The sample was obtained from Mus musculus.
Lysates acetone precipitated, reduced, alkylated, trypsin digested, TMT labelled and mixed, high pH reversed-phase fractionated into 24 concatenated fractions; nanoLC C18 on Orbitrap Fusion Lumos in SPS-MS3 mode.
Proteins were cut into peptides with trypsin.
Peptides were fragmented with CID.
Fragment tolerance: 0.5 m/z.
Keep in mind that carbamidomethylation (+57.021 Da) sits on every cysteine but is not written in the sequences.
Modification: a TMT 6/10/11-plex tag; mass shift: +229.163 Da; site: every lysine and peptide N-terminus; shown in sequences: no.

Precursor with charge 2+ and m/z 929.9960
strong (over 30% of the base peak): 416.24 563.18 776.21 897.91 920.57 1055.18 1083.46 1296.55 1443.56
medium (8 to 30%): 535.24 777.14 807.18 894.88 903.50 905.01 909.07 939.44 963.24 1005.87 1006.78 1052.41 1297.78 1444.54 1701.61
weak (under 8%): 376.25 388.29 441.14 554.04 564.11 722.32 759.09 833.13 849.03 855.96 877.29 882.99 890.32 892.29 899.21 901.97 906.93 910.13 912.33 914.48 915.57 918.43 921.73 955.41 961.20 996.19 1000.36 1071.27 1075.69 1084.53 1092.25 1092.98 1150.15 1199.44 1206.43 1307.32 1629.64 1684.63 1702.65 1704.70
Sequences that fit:
#1 WFPFLYPNQVYR | 0.99
Error: +0.3 ppm
Bonds covered: 7 of 11
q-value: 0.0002
Protein: CST complex subunit CTC1 (Ctc1, Q5SUQ9)
Location: 802-813
Protein's organism: Mus musculus
Precursor neutral mass: 1857.977 Da
Residues whose order the peaks leave open: P7-Y11
Matched peaks:
mz,ion
1296.55,y10+
563.18,b2+
1443.56,y11+
776.21,y6+
1083.46,b6+
416.24,b1+
939.44,y7+
535.24,a2+
807.18,b4+
1444.54,y11+ isotope
1052.41,y8+
777.14,y6+ isotope
722.32,y11++
892.29,a5+
1684.63,b11+
1084.53,b6+ isotope
564.11,b2+ isotope
1199.44,y9+